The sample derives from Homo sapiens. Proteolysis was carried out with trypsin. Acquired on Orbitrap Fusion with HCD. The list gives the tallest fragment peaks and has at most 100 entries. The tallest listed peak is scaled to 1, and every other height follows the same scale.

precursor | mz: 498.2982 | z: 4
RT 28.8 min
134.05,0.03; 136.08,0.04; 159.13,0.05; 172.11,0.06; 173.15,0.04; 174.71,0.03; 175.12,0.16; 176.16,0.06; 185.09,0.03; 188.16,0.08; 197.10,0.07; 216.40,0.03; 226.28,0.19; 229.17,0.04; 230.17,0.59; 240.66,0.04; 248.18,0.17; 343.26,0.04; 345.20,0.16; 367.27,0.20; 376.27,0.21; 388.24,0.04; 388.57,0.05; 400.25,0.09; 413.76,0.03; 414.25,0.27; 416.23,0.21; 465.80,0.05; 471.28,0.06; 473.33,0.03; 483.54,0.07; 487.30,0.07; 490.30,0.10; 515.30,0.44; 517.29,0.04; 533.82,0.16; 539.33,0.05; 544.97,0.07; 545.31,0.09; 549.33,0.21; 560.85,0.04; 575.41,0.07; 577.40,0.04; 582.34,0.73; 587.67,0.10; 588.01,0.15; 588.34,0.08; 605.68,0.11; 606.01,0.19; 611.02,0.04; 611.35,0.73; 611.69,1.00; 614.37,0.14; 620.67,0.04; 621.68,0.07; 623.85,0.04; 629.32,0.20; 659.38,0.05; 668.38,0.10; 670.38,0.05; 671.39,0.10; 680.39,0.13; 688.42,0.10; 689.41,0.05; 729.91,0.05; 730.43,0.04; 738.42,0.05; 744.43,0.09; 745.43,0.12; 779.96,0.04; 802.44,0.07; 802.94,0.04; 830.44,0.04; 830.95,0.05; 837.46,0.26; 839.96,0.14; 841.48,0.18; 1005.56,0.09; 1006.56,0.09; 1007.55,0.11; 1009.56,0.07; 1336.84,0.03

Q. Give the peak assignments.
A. 376.27 is y1 +K(tmt); 367.27 is y2(2+) +K(tmt); 490.30 is y4(2+) +MD; 533.82 is y5(2+) +S; 582.34 is y6(2+) +P; 388.57 is y6(3+); 549.33 is y11(3+); 345.20 is b1 +(tmt)-D; 416.23 is b2 +A; 515.30 is b3 +V; 614.37 is b4 +V; 671.39 is b5 +G; 414.25 is b6(2+) +R; 629.32 is b10(2+); 680.39 is y8-17(2+); 388.24 is a2; 487.30 is a3; 230.17 is intact tag

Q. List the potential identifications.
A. (tmt)-DAVVGRPSMDK(tmt)K(tmt)
Estimated confidence: firm, 99%